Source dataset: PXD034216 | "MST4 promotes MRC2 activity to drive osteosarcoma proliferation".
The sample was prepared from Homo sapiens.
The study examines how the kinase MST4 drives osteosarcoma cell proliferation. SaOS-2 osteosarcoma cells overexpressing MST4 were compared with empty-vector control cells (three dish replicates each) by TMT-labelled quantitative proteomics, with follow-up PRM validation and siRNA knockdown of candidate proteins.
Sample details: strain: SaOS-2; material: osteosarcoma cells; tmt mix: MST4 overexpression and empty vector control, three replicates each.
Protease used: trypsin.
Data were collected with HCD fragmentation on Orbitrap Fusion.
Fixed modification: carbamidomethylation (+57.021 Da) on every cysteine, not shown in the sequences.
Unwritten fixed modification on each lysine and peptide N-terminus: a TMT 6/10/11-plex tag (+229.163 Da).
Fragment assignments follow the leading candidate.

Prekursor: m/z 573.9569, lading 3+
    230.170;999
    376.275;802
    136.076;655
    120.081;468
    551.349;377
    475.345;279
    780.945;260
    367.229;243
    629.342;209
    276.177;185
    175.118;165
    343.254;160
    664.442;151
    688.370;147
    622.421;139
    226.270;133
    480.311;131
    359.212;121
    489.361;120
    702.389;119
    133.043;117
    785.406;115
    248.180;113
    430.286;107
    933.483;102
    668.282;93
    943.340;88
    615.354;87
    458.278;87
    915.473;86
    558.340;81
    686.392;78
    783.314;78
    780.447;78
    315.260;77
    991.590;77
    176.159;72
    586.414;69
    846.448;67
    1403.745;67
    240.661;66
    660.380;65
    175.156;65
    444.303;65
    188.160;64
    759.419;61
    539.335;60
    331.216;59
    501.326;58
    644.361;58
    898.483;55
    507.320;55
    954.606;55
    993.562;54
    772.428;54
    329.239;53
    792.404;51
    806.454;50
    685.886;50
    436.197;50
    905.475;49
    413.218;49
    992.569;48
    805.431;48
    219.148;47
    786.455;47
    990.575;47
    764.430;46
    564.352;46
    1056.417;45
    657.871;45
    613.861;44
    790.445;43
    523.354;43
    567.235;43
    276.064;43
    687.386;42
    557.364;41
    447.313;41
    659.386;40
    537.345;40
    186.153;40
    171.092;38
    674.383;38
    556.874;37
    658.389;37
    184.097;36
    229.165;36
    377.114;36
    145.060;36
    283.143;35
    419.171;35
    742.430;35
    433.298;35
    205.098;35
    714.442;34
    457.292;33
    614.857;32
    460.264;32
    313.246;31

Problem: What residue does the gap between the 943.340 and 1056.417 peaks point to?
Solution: The peaks are 113.077 apart, matching leucine or isoleucine (L/I) with residue mass 113.084.

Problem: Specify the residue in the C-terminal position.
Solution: Arginine, symbol R.

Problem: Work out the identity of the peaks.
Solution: y1 +R at 175.12, y3 +TC at 436.20, y4 +M at 567.24, y5 +T at 668.28, y6 +D at 783.31, y7 +C at 943.34, y8 +L at 1056.42, b1 +H at 367.23, b2 +L at 480.31, b2(2+) at 240.66, b3 +A at 551.35, b3(2+) at 276.18, y3-NH3 at 419.17, a3 at 523.35, Imm-C(cam) at 133.04, whole tag at 230.17

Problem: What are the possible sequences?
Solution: HLALLCDTMTCR [high]

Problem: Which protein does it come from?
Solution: DNA-directed RNA polymerase II subunit RPB1 (POLR2A, P24928), residues 1397 to 1408.